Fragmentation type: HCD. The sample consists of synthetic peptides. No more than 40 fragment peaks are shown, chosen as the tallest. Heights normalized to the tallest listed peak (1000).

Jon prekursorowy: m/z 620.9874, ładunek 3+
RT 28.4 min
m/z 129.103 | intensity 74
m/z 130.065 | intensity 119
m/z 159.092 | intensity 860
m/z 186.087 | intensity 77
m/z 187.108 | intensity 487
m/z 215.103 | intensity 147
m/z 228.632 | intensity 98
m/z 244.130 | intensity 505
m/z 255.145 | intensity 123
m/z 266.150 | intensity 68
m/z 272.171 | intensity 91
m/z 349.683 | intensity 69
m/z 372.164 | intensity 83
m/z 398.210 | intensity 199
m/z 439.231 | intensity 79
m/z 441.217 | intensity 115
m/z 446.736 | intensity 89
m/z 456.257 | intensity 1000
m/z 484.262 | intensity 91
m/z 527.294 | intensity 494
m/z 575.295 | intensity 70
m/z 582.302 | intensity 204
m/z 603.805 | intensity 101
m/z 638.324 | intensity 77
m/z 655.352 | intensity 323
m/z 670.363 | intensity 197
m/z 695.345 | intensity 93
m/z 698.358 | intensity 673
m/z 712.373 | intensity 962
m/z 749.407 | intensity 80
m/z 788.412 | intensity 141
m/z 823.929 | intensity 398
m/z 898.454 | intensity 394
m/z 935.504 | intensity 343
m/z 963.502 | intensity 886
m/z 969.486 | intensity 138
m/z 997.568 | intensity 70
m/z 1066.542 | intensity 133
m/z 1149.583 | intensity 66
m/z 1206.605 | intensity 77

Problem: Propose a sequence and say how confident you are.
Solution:
1. DVAGARGAPPAWGQAPSPR [secure, 99%]

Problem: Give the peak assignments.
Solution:
* 272.171 = y2
* 456.257 = y4
* 228.632 = y4^2+
* 527.294 = y5
* 655.352 = y6
* 712.373 = y7
* 898.454 = y8
* 969.486 = y9
* 1066.542 = y10
* 582.302 = y11^2+
* 788.412 = y16^2+
* 823.929 = y17^2+
* 215.103 = b2
* 698.358 = b8
* 349.683 = b8^2+
* 398.210 = b9^2+
* 446.736 = b10^2+
* 963.502 = b11
* 1149.583 = b12
* 575.295 = b12^2+
* 1206.605 = b13
* 603.805 = b13^2+
* 255.145 = y2-NH3
* 439.231 = y4-NH3
* 638.324 = y6-NH3
* 695.345 = y7-NH3
* 441.217 = y8-NH3^2+
* 187.108 = a2
* 670.363 = a8
* 935.504 = a11
* 186.087 = int. GQ
* 266.150 = int. APP
* 372.164 = int. WGQ
* 159.092 = imm(W)

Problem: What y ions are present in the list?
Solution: y2, y4, y5, y6, y7, y8, y9, y10, y11, y16 and y17.

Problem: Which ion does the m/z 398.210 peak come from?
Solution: m/z 398.210 is assigned as b9^2+, that is, the first 9 residues (DVAGARGAP), charge 2+.

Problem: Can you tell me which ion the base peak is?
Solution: What appears at m/z 456.257 is y4, namely the last 4 residues (PSPR), charge 1+.